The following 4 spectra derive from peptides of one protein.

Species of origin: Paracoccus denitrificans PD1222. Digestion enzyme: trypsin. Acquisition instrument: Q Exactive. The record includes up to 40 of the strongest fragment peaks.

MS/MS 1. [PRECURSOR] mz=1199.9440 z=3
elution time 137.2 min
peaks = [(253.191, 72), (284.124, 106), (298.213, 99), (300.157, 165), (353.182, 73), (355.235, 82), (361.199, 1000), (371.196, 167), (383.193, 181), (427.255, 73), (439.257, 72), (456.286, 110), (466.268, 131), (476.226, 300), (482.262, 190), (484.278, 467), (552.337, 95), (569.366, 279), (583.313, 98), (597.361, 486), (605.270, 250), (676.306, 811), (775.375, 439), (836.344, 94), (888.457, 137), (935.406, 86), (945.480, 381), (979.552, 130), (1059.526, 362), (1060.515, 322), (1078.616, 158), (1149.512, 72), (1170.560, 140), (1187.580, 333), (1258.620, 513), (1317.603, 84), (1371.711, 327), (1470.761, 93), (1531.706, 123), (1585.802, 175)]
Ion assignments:
| m/z | ion |
|---|---|
| 361.20 | y2+ +WR |
| 476.23 | y3+ +D |
| 605.27 | y4+ +E |
| 676.31 | y5+ +A |
| 775.38 | y6+ +V |
| 888.46 | y7+ +L |
| 945.48 | y8+ +G |
| 1059.53 | y9+ +N |
| 1187.58 | y10+ +Q |
| 1258.62 | y11+ +A |
| 1371.71 | y12+ +L |
| 1470.76 | y13+ +V |
| 1585.80 | y14+ +D |
| 298.21 | b3+ +AIL |
| 427.26 | b4+ +E |
| 484.28 | b5+ +G |
| 597.36 | b6+ +L |
| 979.55 | b10+ |
| 1078.62 | b11+ +V |
| 1170.56 | y10-NH3+ |
| 466.27 | b5-H2O+ |
| 456.29 | a5+ |
| 569.37 | a6+ |
| 284.12 | internal PAD |
| 300.16 | internal LEG |
| 383.19 | internal PADV |
| 482.26 | internal PADVV |
| 583.31 | internal PADVVT |
Peptide candidates: {"AILEGLPADVVTFNQETDVDVLAQNGLVAEDWR": 0.99}

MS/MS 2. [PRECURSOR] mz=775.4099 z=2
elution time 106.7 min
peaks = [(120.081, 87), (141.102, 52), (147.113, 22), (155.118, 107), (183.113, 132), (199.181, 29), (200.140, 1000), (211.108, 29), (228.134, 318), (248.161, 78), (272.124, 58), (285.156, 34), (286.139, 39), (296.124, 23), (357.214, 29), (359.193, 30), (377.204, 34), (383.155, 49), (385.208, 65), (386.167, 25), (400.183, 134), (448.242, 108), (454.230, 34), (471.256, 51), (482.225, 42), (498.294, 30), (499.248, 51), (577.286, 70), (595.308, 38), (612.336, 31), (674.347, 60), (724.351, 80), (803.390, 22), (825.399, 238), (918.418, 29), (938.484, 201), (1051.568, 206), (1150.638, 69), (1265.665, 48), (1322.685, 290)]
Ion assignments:
| m/z | ion |
|---|---|
| 147.11 | y1+ +K |
| 248.16 | y2+ +T |
| 377.20 | y3+ +E |
| 448.24 | y4+ +A |
| 577.29 | y5+ +E |
| 724.35 | y6+ +F |
| 825.40 | y7+ +T |
| 938.48 | y8+ +I |
| 1051.57 | y9+ +L |
| 1150.64 | y10+ +V |
| 1265.67 | y11+ +D |
| 1322.69 | y12+ +G |
| 228.13 | b2+ +NI |
| 285.16 | b3+ +G |
| 400.18 | b4+ +D |
| 499.25 | b5+ +V |
| 612.34 | b6+ +L |
| 359.19 | y3-H2O+ |
| 211.11 | b2-NH3+ |
| 383.16 | b4-NH3+ |
| 482.23 | b5-NH3+ |
| 595.31 | b6-NH3+ |
| 200.14 | a2+ |
| 471.26 | a5+ |
| 272.12 | internal GDV |
| 286.14 | internal IGD |
| 385.21 | internal IGDV |
| 120.08 | imm. F |
Peptide candidates: {"NIGDVLITFEAETK": 0.99}

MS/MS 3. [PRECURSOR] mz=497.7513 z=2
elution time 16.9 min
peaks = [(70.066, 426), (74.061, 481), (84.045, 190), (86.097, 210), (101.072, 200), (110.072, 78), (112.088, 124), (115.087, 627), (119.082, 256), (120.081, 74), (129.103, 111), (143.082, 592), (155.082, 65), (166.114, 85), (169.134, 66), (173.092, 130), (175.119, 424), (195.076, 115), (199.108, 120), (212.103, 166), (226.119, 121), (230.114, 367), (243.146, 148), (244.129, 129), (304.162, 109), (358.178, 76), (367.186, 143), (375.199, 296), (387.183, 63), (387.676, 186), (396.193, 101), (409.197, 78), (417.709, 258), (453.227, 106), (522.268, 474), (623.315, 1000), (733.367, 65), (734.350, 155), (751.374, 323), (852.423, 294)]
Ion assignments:
| m/z | ion |
|---|---|
| 175.12 | y1+ +R |
| 304.16 | y2+ +E |
| 375.20 | y3+ +A |
| 522.27 | y4+ +F |
| 623.32 | y5+ +T |
| 751.37 | y6+ +Q |
| 852.42 | y7+ +T |
| 143.08 | b2+ +AA |
| 244.13 | b3+ +T |
| 733.37 | y6-H2O+ |
| 734.35 | y6-NH3+ |
| 367.19 | y6-H2O++ |
| 417.71 | y7-H2O++ |
| 453.23 | y8-H2O++ |
| 226.12 | b3-H2O+ |
| 115.09 | a2+ |
| 155.08 | internal AT-H2O |
| 173.09 | internal AT |
| 212.10 | internal TQ-H2O |
| 230.11 | internal TQ |
| 74.06 | imm. T |
| 84.05 | imm. E-H2O |
| 101.07 | imm. Q |
| 112.09 | imm. R-NH3 |
| 120.08 | imm. F |
Peptide candidates: {"AATQTFAER": 0.99}

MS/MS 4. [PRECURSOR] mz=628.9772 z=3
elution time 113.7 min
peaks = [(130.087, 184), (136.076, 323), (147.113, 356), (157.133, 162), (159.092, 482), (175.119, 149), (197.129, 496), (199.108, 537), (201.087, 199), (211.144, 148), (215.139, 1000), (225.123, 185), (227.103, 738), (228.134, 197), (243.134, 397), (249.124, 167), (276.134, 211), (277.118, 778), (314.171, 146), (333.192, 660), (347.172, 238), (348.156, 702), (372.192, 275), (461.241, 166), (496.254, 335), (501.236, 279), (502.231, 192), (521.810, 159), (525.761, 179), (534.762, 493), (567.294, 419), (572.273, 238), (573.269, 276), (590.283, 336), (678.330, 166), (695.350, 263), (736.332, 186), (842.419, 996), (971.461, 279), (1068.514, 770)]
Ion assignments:
| m/z | ion |
|---|---|
| 147.11 | y1+ +K |
| 333.19 | y2+ +W |
| 496.25 | y3+ +Y |
| 567.29 | y4+ +A |
| 695.35 | y5+ +Q |
| 842.42 | y6+ +F |
| 971.46 | y7+ +E |
| 1068.51 | y8+ +P |
| 534.76 | y8++ |
| 243.13 | b2+ +EL |
| 590.28 | b5+ +FEA |
| 130.09 | y1-NH3+ |
| 678.33 | y5-NH3+ |
| 525.76 | y8-H2O++ |
| 225.12 | b2-H2O+ |
| 372.19 | b3-H2O+ |
| 501.24 | b4-H2O+ |
| 572.27 | b5-H2O+ |
| 215.14 | a2+ |
| 199.11 | internal PE-CO |
| 201.09 | internal EA |
| 227.10 | internal PE |
| 228.13 | internal LN |
| 249.12 | internal FE-CO |
| 276.13 | internal FQ |
| 277.12 | internal FE |
| 314.17 | internal EAL |
| 347.17 | internal FQA |
| 348.16 | internal FEA |
| 461.24 | internal LFEA |
| 502.23 | internal PEFQ |
| 573.27 | internal PEFQA |
| 736.33 | internal PEFQAY |
| 136.08 | imm. Y |
| 159.09 | imm. W |
Peptide candidates: {"ELFEALNPEFQAYWK": 0.99}

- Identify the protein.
  Sulfate ABC transporter, periplasmic sulfate-binding protein (Pden_1798, A1B301).

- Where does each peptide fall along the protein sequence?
  ELFEALNPEFQAYWK (36-50), AILEGLPADVVTFNQETDVDVLAQNGLVAEDWR (72-104), AATQTFAER (196-204), NIGDVLITFEAETK (205-218).

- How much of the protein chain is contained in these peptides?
  71 of the 332 residues, or 21%.